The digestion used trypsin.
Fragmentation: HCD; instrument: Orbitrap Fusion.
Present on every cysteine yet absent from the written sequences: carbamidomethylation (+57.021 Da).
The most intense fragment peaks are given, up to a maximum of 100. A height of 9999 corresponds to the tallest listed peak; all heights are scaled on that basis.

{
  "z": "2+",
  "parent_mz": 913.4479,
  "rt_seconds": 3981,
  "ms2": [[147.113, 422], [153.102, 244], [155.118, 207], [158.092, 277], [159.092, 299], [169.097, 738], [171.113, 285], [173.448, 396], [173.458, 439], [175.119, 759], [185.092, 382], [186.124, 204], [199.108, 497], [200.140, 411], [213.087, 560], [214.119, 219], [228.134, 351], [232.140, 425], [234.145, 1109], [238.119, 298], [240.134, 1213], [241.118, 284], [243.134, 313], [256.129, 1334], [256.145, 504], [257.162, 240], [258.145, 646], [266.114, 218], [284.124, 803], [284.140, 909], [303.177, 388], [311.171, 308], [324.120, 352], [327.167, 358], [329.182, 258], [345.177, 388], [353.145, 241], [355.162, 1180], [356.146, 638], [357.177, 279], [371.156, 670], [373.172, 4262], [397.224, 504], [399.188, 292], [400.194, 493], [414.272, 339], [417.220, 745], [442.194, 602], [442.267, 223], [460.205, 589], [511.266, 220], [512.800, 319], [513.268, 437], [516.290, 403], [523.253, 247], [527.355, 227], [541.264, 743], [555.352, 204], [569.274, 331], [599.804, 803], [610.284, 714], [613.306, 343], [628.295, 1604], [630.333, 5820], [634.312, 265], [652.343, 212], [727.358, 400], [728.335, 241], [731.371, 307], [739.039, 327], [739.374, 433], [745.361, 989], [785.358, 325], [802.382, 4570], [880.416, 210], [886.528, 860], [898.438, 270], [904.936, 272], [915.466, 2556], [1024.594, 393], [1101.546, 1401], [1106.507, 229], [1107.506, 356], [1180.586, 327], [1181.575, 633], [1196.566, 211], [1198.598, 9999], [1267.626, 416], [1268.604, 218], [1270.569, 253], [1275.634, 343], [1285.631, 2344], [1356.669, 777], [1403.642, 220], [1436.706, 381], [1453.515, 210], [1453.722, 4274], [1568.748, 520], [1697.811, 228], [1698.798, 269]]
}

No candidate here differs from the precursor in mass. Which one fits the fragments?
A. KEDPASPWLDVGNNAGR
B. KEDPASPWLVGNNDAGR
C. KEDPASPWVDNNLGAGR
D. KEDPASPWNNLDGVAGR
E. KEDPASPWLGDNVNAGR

E
Matched b and y fragment ions: 19 for A, 19 for B, 17 for C, 17 for D and 22 for E.

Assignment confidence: 0.99
Fragment ions: y1 (175.119), y2 (232.140), y3 (303.177), y4 (417.220), y5 (516.290), y6 (630.333), y7 (745.361), y8 (802.382), y9 (915.466), y10 (1101.546), y11 (1198.598), y11^2 (599.804), y12 (1285.631), y13 (1356.669), y14 (1453.722), y14^2 (727.358), y15 (1568.748), b2 (258.145), b3 (373.172), b5 (541.264), b6 (628.295), b11 (1196.566), y1-NH3 (158.092), y4-NH3 (400.194), y6-NH3 (613.306), y7-NH3 (728.335), y8-NH3 (785.358), y9-NH3 (898.438), y11-H2O (1180.586), y11-NH3 (1181.575), y12-H2O (1267.626), y12-NH3 (1268.604), y12-H2O^2 (634.312), y14-NH3 (1436.706), b2-H2O (240.134), b2-NH3 (241.118), b3-H2O (355.162), b3-NH3 (356.146), b5-H2O (523.253), b6-H2O (610.284), a3 (345.177), a5 (513.268), prec-NH3^2 (904.936), int. PA (169.097), int. LG (171.113), int. SP (185.092), int. NV-CO (186.124), int. DP (213.087), int. NV (214.119), int. PAS-H2O (238.119), int. PAS (256.129), int. PW-CO (256.145), int. DPA (284.124), int. PW (284.140), int. DPAS (371.156), int. PWL (397.224), int. PWLGD (569.274), int. PASPWL (652.343), imm W (159.092)